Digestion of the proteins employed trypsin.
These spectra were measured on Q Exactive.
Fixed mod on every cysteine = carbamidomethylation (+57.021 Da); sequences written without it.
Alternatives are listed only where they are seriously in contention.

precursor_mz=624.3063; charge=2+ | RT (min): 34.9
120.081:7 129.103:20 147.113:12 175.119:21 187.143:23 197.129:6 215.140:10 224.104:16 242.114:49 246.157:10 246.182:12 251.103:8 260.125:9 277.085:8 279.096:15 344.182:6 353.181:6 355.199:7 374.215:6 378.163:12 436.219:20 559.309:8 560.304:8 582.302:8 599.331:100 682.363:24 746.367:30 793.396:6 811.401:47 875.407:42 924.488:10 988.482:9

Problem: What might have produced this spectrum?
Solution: ASTIEM[+15.9949]PQQAR
How sure: 0.99

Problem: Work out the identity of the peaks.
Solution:
y(5) 599.331
b(3)-H2O 242.114
y(7) 875.407
y(6) 746.367
y(6)-CH4SO 682.363
internal TI-CO 187.143
y(1) 175.119
y(2) 246.157
y(8)-CH4SO 924.488
internal TI 215.140
y(8) 988.482
b(3) 260.125
internal EM[+15.9949] 277.085
y(5)-NH3 582.302
b(4)-H2O 355.199
internal TI-H2O 197.129
y(3) 374.215
internal TIE 344.182

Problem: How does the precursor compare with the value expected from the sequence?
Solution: Theoretical m/z = 624.3061, thus error = +0.4 ppm.